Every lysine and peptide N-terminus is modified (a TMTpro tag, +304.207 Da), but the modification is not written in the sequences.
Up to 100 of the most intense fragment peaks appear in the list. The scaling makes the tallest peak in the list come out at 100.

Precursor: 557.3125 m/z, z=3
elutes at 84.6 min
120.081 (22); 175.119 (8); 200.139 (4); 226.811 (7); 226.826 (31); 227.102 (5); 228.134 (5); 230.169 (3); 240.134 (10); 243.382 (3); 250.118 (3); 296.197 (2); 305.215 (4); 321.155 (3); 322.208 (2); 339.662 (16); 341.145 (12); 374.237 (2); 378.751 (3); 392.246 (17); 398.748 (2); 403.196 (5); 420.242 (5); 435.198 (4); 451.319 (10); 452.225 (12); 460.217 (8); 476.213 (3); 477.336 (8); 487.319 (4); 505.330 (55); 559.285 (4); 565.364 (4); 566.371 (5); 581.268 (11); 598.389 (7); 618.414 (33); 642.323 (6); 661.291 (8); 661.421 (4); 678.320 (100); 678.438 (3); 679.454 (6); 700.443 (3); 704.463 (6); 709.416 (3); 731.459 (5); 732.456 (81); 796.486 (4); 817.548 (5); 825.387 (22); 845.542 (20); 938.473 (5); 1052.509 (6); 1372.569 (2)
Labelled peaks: y1 (175.119) | y3 (452.225) | y4 (581.268) | y5 (678.320) | y5 2+ (339.662) | y6 (825.387) | y7 (938.473) | y8 (1052.509) | b1 (392.246) | b2 (505.330) | b3 (618.414) | b4 (732.456) | b5 (845.542) | y2-NH3 (321.155) | y3-NH3 (435.198) | y5-NH3 (661.291) | b2-H2O (487.319) | a2 (477.336) | a4 (704.463) | a5 (817.548) | int(IN-CO) (200.139) | int(PE) (227.102) | int(IN) (228.134) | int(PEN) (341.145) | imm. F (120.081) | intact tag (305.215)
Candidate peptides:
1. SIINLFPENYR (secure, 99%)
PTMs: only the fixed ones; Elemental formula: C71[13C]7H121N17[15N]2O21; Calculated monoisotopic mass: 1668.9160 Da; Explained intensity: 75%; Bonds covered: 9 of 10; Order not shown by the fragments: N9-Y10

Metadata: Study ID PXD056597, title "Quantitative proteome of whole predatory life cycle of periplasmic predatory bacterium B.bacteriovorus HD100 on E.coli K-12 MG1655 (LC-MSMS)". Species sampled: Bdellovibrio bacteriovorus HD100. Digestion was done with trypsin. Instrument used: Orbitrap Fusion Lumos.